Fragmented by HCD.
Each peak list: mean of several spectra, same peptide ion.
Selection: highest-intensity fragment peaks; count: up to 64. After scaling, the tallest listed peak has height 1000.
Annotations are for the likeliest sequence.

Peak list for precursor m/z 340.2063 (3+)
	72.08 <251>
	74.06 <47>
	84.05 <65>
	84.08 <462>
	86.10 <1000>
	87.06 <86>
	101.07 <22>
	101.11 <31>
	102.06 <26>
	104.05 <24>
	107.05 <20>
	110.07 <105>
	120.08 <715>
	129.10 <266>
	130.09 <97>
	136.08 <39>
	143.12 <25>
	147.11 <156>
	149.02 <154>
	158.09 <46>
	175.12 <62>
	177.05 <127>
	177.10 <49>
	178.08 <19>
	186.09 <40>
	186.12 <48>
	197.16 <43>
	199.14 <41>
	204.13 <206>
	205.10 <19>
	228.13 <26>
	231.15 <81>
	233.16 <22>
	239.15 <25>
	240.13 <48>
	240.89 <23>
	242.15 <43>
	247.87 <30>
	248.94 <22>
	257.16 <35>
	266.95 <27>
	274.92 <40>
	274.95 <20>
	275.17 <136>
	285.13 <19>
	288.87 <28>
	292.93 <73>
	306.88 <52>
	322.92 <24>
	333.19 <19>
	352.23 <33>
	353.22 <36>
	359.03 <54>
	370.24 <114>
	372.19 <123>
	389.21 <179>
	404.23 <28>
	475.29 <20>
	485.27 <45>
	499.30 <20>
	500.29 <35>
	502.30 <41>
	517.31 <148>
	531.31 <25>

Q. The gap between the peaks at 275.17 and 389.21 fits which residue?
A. Gap 114.04: asparagine (N), residue mass 114.04.

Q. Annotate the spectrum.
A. [(147.11, "y(1) +K"), (74.06, "y(1)^2"), (204.13, "y(2) +G"), (275.17, "y(3) +A"), (389.21, "y(4) +N"), (502.30, "y(5) +L"), (257.16, "b(2) +KQ"), (370.24, "b(3) +L"), (517.31, "b(4) +F"), (129.10, "y(1)-H2O"), (130.09, "y(1)-NH3"), (186.12, "y(2)-H2O"), (372.19, "y(4)-NH3"), (485.27, "y(5)-NH3"), (239.15, "b(2)-H2O"), (240.13, "b(2)-NH3"), (120.08, "b(2)-H2O^2"), (352.23, "b(3)-H2O"), (353.22, "b(3)-NH3"), (499.30, "b(4)-H2O"), (500.29, "b(4)-NH3"), (101.11, "a(1)"), (158.09, "NA-CO internal"), (186.09, "NA internal"), (228.13, "LN internal"), (242.15, "QL internal"), (84.05, "imm(Q-NH3)"), (84.08, "imm(K-NH3)"), (86.10, "imm(L/I)"), (87.06, "imm(N)"), (101.07, "imm(Q)")]

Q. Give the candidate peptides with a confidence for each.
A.
1) KQLFLNAGK | 0.99

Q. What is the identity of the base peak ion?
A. m/z 86.10 is labelled imm(L/I), which refers to the immonium ion of leucine or isoleucine.

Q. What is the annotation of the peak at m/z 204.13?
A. The ion at m/z 204.13 is y(2), corresponding to the last 2 residues (GK), charge 1+.

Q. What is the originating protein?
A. Dihydroxy-acid dehydratase (ilvD, P05791), residues 229 to 237.